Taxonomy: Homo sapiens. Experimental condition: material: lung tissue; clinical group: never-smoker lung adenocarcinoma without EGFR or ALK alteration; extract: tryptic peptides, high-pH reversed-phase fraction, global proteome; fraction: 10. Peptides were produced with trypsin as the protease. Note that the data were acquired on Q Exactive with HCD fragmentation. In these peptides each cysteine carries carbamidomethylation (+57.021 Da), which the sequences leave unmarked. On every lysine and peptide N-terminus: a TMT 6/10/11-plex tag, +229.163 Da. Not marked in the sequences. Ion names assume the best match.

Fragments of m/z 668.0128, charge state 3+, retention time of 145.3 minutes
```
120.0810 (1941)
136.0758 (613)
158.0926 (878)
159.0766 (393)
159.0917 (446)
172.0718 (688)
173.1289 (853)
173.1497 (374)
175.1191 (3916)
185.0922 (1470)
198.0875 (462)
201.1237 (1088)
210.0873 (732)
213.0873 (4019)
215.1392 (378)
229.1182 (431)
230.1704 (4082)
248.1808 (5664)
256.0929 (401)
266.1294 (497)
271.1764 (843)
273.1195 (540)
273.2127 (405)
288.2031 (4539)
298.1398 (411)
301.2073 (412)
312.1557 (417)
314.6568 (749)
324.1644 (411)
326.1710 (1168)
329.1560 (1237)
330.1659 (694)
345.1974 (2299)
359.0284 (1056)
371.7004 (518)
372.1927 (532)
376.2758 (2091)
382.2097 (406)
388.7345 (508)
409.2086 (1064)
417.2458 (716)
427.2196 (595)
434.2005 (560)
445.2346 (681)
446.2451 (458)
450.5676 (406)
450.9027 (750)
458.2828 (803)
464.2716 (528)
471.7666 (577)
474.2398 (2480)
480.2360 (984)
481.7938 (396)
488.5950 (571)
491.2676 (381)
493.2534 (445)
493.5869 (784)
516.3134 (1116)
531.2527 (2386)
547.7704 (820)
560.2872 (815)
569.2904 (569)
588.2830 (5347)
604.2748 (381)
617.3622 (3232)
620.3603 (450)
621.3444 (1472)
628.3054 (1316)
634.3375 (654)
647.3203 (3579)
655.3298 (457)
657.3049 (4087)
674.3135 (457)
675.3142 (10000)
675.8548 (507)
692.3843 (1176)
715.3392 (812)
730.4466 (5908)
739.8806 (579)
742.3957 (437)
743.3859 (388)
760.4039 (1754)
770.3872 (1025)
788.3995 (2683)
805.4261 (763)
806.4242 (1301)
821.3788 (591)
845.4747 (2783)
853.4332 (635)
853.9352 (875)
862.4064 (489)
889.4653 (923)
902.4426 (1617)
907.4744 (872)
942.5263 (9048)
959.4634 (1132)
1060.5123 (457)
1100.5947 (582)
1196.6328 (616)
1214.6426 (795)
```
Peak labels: y(1) (175.1191), y(2) (288.2031), y(3) (417.2458), y(4) (516.3134), y(5) (617.3622), y(6) (730.4466), y(7) (845.4747), y(8) (942.5263), y(8)++ (471.7666), y(10) (1100.5947), y(11) (1214.6426), b(1) (345.1974), b(2) (474.2398), b(3) (588.2830), b(4) (675.3142), b(5) (788.3995), b(6) (902.4426), b(7) (959.4634), b(8) (1060.5123), y(1)-NH3 (158.0926), y(2)-NH3 (271.1764), y(11)-H2O (1196.6328), b(4)-H2O (657.3049), b(5)-H2O (770.3872), a(2) (446.2451), a(3) (560.2872), a(4) (647.3203), a(5) (760.4039), GT internal (159.0766), NG internal (172.0718), SI-CO internal (173.1289), PD-CO internal (185.0922), SI internal (201.1237), PD internal (213.0873), IT internal (215.1392), DI internal (229.1182), NGT internal (273.1195), DIT-H2O internal (312.1557), PDI internal (326.1710), DIT internal (330.1659), TPDI internal (427.2196), PDITVE internal (655.3298), cleaved tag (230.1704)
Assignment: DENSINGTPDITVEIR [almost certain, 99%]
Formula: C81[13C]4H141N22[15N]O32
Explained intensity: 66%
Bond coverage: 15 of 15
From protein: Glycogen debranching enzyme (AGL, P35573)
Protein's organism: Homo sapiens